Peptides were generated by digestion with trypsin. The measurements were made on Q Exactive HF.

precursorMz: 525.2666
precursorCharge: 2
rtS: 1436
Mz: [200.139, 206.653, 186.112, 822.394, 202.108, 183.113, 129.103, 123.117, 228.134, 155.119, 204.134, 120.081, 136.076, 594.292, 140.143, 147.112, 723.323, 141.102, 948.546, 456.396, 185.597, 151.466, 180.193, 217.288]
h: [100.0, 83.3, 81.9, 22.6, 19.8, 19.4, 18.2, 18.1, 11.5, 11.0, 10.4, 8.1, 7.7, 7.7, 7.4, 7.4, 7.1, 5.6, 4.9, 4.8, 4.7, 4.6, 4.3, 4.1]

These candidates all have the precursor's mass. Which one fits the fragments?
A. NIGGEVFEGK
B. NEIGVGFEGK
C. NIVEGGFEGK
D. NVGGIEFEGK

(C)
Matched b and y fragment ions: 4 for A, 2 for B, 6 for C and 2 for D.

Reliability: high, 99%
Labelled peaks: 147.112 y1, 204.134 y2, 594.292 y6, 723.323 y7, 822.394 y8, 228.134 b2, 129.103 y1-18, 200.139 a2, 120.081 imm(F)